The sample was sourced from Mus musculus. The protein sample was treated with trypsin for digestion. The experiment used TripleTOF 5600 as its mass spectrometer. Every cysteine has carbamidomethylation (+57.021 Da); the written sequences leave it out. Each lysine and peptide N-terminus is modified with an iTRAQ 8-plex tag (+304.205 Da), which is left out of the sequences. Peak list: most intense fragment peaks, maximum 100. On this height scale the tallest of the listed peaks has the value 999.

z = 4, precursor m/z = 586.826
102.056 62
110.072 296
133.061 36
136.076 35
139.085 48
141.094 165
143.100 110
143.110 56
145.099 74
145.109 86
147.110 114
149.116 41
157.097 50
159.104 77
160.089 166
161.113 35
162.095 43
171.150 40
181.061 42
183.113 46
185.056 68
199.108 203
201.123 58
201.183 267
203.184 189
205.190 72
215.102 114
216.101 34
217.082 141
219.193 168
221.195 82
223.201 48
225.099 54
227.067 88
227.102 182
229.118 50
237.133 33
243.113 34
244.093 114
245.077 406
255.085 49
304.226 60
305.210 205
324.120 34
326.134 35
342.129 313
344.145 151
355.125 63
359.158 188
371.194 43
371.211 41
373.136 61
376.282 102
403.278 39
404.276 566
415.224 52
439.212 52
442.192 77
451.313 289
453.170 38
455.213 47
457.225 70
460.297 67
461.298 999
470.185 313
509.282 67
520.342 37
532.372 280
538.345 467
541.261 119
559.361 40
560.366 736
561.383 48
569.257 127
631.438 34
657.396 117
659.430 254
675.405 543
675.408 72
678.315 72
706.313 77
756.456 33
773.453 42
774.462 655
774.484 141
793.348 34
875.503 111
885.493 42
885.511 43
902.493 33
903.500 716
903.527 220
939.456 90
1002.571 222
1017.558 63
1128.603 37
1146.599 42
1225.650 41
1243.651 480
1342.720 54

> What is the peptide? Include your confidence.
VGVVDEVVPEDQVHSK
P(correct): 99%

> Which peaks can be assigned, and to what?
102.056  immonium E
110.072  immonium H
157.097  int(GV)
199.108  int(PE-CO)
201.123  int(EV-CO)
215.102  int(VD)
217.082  int(DE-CO)
225.099  int(HS)
227.102  int(PE)
229.118  int(EV)
237.133  int(VH)
244.093  int(DQ)
245.077  int(DE)
305.210  intact tag
324.120  int(PED-H2O)
326.134  int(VDE-H2O)
342.129  int(PED)
344.145  int(VDE)
355.125  int(EDQ-H2O)
373.136  int(EDQ)
376.282  a1
404.276  b1
415.224  y8 3+
451.313  y1
461.298  b2
470.185  int(PEDQ)
509.282  y6 2+
520.342  y2-H2O
532.372  a3
538.345  y2
560.366  b3
569.257  int(PEDQV)
631.438  a4
657.396  y3-H2O
659.430  b4
675.408  y3
706.313  int(PEDQVH)
756.456  b5-H2O
774.462  b5
774.484  y4
875.503  a6
885.493  b6-H2O
885.511  y5-NH3
903.500  b6
1002.571  b7
1017.558  y6
1128.603  y7-H2O
1146.599  y7
1225.650  y8-H2O
1243.651  y8
1342.720  y9

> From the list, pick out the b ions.
b1, b2, b3, b4, b5, b6 and b7.